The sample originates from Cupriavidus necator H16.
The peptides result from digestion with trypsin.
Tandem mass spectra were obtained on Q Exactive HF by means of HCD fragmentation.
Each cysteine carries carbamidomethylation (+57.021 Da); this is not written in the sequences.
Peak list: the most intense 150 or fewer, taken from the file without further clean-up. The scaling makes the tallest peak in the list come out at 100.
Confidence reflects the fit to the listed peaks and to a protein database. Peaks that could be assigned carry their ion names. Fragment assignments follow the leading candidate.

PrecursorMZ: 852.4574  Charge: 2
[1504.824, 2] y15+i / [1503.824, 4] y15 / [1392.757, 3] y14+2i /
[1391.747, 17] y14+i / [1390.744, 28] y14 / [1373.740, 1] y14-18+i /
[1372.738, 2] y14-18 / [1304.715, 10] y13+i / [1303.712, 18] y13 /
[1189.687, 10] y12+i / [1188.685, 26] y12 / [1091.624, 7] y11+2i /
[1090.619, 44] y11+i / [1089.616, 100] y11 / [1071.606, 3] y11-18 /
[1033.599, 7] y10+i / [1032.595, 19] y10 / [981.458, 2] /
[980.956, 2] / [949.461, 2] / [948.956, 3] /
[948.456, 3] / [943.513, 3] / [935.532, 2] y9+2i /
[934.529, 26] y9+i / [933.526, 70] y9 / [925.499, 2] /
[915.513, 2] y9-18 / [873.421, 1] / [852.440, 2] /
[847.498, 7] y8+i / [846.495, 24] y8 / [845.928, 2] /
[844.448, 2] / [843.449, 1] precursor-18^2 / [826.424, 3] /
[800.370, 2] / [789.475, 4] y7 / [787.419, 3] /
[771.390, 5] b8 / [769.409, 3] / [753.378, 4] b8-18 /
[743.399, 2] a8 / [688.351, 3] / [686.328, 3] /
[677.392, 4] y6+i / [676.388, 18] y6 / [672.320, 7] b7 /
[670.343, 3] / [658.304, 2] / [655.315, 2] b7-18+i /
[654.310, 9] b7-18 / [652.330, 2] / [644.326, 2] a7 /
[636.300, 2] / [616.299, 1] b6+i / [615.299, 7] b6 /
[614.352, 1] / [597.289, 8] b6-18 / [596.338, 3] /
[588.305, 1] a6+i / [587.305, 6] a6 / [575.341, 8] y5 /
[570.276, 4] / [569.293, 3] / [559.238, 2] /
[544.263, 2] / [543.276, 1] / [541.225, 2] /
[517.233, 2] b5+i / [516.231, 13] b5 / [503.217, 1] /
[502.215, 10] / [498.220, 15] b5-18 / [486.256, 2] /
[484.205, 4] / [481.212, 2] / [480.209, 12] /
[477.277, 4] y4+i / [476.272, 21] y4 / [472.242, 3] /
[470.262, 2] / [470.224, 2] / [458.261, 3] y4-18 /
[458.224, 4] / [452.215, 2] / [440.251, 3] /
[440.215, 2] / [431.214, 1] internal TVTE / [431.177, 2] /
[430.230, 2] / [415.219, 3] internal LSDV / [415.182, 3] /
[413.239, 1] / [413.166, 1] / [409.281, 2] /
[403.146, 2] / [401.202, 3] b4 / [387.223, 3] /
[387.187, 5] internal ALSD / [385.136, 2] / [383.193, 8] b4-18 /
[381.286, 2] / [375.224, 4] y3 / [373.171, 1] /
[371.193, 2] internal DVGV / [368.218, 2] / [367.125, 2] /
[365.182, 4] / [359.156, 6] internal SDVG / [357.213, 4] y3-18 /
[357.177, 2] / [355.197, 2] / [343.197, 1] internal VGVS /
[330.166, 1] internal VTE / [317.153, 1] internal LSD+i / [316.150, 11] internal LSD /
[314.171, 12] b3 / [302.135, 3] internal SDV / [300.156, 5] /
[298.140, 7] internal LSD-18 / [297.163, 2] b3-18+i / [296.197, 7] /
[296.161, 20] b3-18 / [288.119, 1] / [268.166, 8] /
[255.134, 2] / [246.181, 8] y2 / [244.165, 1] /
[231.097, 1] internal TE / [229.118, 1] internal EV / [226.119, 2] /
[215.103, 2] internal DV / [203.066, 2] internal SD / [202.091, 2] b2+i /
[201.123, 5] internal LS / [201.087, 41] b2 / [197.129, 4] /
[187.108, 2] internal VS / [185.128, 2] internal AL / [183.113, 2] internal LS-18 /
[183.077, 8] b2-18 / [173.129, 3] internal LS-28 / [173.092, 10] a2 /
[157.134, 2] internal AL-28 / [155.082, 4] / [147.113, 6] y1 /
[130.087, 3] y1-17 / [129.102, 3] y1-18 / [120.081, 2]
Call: EALSDVGVSGITVTEVK
Reliability: secure, 99%
Molecular formula: C73H126N18O28; Intensity explained: 81%; Bonds covered: 15 of 16; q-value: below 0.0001